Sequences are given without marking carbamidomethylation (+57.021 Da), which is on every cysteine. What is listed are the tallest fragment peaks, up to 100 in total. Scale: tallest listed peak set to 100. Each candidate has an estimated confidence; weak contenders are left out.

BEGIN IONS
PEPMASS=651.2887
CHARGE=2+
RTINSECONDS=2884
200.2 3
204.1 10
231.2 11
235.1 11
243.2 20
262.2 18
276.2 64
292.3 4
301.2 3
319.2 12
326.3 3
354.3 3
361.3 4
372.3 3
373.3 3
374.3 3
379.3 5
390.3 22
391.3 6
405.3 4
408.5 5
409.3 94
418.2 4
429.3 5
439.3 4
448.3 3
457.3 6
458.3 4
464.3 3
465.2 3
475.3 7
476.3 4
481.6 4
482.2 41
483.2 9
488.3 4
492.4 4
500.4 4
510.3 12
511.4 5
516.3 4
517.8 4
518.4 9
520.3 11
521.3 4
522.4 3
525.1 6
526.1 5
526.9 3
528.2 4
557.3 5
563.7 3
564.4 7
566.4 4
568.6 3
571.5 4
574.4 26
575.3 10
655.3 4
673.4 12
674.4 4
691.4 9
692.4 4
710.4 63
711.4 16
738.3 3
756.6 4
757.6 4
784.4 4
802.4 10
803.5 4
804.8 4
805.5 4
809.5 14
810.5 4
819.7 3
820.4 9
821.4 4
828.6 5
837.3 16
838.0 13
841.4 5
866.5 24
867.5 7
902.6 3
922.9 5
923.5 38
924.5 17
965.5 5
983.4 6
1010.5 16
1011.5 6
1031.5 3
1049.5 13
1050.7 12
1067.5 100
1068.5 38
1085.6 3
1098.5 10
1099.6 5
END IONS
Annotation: y2 = 204.1, b2 = 235.1, b3 = 292.3, y3-H2O = 301.2, y3 = 319.2, b4 = 379.3, b5-H2O = 418.2, y4-H2O = 464.3, b6-H2O = 475.3, y4 = 482.2, y4 M+1 = 483.2, b8-H2O = 673.4, b8-H2O M+1 = 674.4, b8 = 691.4, y6 = 710.4, y6 M+1 = 711.4, b9-H2O = 802.4, b9-H2O M+1 = 803.5, y7 = 809.5, y7 M+1 = 810.5, b9 = 820.4, b9 M+1 = 821.4, y8 = 866.5, y8 M+1 = 867.5, y9 = 923.5, y9 M+1 = 924.5, b10-H2O = 965.5, b10 = 983.4, y10 = 1010.5, y10 M+1 = 1011.5, y11-H2O = 1049.5, y11 = 1067.5, y11 M+1 = 1068.5, b11 = 1098.5, b11 M+1 = 1099.6
Candidates:
  SM[Oxidation]GSGGVVEYDGK | 99%
Matched intensity: 50% | Backbone bonds with an ion: 10 of 12 | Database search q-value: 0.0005 | Organism: Bdellovibrio bacteriovorus

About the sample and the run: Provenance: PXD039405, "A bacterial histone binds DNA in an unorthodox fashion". Experimental condition: organism: Bdellovibrio bacteriovorus; material: cells; extract: sucrose gradient top fraction (soluble cytosolic proteins); method: LTQ Orbitrap Velos, CID, 120 min stepped gradient. Proteins were subjected to digestion with trypsin. Fragmentation method: CID. Fragment tolerance: 0.5 m/z.